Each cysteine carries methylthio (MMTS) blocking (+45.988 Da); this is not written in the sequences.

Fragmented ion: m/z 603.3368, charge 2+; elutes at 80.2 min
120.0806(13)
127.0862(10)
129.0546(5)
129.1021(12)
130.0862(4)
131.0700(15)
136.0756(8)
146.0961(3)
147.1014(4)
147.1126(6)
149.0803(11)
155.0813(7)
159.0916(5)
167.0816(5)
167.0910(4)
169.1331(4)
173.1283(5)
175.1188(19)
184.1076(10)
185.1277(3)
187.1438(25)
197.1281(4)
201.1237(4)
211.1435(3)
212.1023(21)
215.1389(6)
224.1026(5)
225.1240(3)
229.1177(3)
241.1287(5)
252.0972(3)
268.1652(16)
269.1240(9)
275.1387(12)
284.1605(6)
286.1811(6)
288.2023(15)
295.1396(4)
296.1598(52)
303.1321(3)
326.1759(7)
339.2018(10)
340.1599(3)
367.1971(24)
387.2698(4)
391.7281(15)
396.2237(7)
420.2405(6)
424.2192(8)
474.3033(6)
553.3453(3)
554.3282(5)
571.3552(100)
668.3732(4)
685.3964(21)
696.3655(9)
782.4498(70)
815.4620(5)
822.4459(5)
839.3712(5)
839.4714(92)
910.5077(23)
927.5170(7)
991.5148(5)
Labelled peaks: y1 175.1188; y2 288.2023; y3 387.2698; y4 474.3033; y5 571.3552; y6 685.3964; y7 782.4498; y7^2+ 391.7281; y8 839.4714; y8^2+ 420.2405; y9 910.5077; b3 296.1598; b4 367.1971; b5 424.2192; y5-18 553.3453; y5-17 554.3282; y6-17 668.3732; y8-17 822.4459; a2 155.0813; a3 268.1652; a4 339.2018; a5 396.2237; PN-28 internal 184.1076; AL internal 185.1277; PN internal 212.1023; GPN internal 269.1240; PSV internal 284.1605; AGPN internal 340.1599
Peptide call: [Gln->pyro-Glu]-QALAGPNPSVIR (prob. 99%)
Chemical formula: C53H88N16O16
Theoretical neutral mass: 1204.6564 Da
Precursor error: +2.2 ppm
Bond coverage: 9 of 11
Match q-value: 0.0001
Observed mass: 1204.659 Da
Order not shown by the fragments: Q1-L3

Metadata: Sample origin: Marchantia polymorpha. Proteins were proteolysed with trypsin. MS/MS on Orbitrap Exploris 480, fragmentation by HCD.